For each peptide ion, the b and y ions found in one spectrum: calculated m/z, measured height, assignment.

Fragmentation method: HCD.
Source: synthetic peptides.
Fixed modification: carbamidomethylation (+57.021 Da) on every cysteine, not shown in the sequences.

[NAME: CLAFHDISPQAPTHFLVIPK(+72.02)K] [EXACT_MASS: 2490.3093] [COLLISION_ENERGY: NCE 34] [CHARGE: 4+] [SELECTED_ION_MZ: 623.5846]
# mz	Relative	label
147.113	8	y1
222.644	1	y3^2
345.159	1	b3
347.229	14	y2
444.282	100	y3
472.718	1	b8^2
492.228	4	b4
516.636	6	y13^3
527.326	5	y8^2
557.366	14	y4
577.850	1	y9^2
626.377	8	y10^2
656.434	8	y5
661.895	10	y11^2
667.370	7	y17^3
716.393	1	y18^3
725.924	2	y12^2
740.072	1	y19^3
769.518	10	y6
774.451	10	y13^2
817.967	6	y14^2
874.509	1	y15^2
916.587	8	y7
932.022	2	y16^2
1053.646	3	y8
1154.693	2	y9
1251.746	9	y10
1322.783	3	y11
END

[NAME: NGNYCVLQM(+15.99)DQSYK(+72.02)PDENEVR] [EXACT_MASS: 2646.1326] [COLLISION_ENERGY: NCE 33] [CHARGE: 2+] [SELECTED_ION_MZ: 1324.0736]
# mz	Relative	label
172.072	5	b2
175.119	13	y1
274.187	15	y2
286.115	13	b3
449.178	10	b4
517.273	11	y4
646.315	29	y5
858.395	100	y7
1058.511	21	y8
1221.575	11	y9
1308.607	11	y10
1436.665	5	y11
1551.692	6	y12
END

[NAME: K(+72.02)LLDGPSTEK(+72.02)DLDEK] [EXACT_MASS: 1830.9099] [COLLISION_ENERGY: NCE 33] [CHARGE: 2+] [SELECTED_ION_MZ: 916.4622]
# mz	Relative	label
147.113	9	y1
276.155	19	y2
314.207	85	b2
391.182	16	y3
427.292	58	b3
504.266	18	y4
542.318	19	b4
599.340	5	b5
617.296	10	y10^2
619.293	30	y5
645.807	5	y11^2
703.320	2	y12^2
759.862	3	y13^2
816.404	1	y14^2
819.409	33	y6
843.409	3	b14^2
884.472	2	b8
948.452	24	y7
1013.515	3	b9
1049.500	22	y8
1136.532	14	y9
1213.631	2	b10
1233.584	54	y10
1290.606	100	y11
1328.658	2	b11
1405.633	66	y12
1518.717	56	y13
1631.801	6	y14
END

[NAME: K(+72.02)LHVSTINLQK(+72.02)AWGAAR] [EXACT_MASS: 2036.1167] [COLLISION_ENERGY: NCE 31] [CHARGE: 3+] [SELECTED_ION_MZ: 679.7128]
# mz	Relative	label
175.119	100	y1
246.156	23	y2
314.207	9	b2
317.193	10	y3
374.215	39	y4
426.253	8	b7^2
451.266	4	b3
480.257	24	y8^2
483.274	40	b8^2
550.335	9	b4
560.294	95	y5
593.820	24	y10^2
631.331	83	y6
637.367	2	b5
703.904	2	b11^2
738.414	12	b6
739.422	7	b12^2
831.447	94	y7
832.462	11	b13^2
851.499	11	b7
932.010	7	b16^2
959.506	45	y8
965.541	25	b8
1072.590	22	y9
1078.625	4	b9
1186.633	14	y10
1206.684	11	b10
1400.765	4	y12
1406.800	2	b11
1477.837	5	b12
END

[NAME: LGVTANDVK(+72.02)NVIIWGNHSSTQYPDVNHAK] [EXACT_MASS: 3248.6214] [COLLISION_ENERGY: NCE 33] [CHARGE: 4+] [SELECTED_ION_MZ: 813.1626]
# mz	Relative	label
147.113	11	y1
171.113	10	b2
218.150	5	y2
270.181	18	b3
355.209	12	y3
371.229	11	b4
390.704	33	y7^2
442.266	13	b5
469.252	12	y4
485.764	5	b9^2
542.785	4	b10^2
556.309	7	b6
568.320	24	y5
592.320	29	b11^2
671.336	13	b7
683.347	14	y6
742.350	8	y13^2
770.404	10	b8
780.400	100	y7
799.371	6	y14^2
827.882	19	y15^2
920.922	52	y16^2
943.463	24	y8
952.505	7	b17^2
970.520	47	b9
977.464	53	y17^2
1034.006	47	y18^2
1071.522	4	y9
1083.540	11	y19^2
1084.563	29	b10
1140.561	16	y20^2
1172.569	18	y10
1183.632	55	b11
1240.620	7	y21^2
1259.601	13	y11
1296.716	8	b12
1346.634	12	y12
1483.692	6	y13
1654.757	4	y15
1840.836	4	y16
END

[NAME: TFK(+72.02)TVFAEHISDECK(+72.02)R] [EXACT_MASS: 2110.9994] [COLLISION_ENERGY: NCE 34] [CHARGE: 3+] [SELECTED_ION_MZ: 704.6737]
# mz	Relative	label
175.119	100	y1
249.123	58	b2
375.235	14	y2
449.239	89	b3
550.287	11	b4
END